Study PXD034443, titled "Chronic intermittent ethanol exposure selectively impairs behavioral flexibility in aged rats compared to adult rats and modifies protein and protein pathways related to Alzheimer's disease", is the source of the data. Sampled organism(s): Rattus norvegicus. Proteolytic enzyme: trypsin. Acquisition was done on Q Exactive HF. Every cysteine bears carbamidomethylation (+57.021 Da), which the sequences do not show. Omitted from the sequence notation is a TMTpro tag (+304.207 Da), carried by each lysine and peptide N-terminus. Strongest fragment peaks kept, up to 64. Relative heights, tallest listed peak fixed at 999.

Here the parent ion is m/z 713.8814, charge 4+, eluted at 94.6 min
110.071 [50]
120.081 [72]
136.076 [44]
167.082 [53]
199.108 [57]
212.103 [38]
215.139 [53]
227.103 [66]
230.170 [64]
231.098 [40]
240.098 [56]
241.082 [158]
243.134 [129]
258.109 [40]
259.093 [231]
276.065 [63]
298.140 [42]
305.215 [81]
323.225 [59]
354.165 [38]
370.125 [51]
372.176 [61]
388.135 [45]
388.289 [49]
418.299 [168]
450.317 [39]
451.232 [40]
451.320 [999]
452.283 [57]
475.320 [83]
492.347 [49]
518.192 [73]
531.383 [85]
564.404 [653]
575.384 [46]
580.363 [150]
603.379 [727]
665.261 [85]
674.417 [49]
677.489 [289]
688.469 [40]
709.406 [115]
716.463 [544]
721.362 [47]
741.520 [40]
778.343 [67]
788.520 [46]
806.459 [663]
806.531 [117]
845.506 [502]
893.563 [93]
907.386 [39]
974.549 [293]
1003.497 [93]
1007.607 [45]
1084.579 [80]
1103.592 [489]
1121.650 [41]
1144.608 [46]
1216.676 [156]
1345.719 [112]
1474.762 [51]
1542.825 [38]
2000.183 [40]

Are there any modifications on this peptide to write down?
The answer is no.

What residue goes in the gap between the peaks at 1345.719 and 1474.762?
The residue matching the gap of 129.043 is glutamate (E), residue mass 129.043.

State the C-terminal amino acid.
Lysine (K)

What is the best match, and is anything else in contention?
LGQLEEELEEEQNNSELLK (0.99)

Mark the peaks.
ion	m/z
internal LE-CO	215.139
internal EE-CO	231.098
internal EQ-H2O	240.098
internal EE-H2O	241.082
internal LE	243.134
internal EQ	258.109
internal EE	259.093
cleaved tag	305.215
internal LEE-H2O	354.165
internal EEE-H2O	370.125
internal LEE	372.176
internal EEE	388.135
b1	418.299
y1	451.320
b2	475.320
y2	564.404
a3	575.384
b3	603.379
y3	677.489
a4	688.469
b4	716.463
y4-H2O	788.520
y4	806.531
b5	845.506
y5	893.563
b6	974.549
y6	1007.607
b7	1103.592
y7	1121.650
b8	1216.676
b9	1345.719
b10	1474.762

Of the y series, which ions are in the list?
y1, y2, y3, y4, y5, y6 and y7.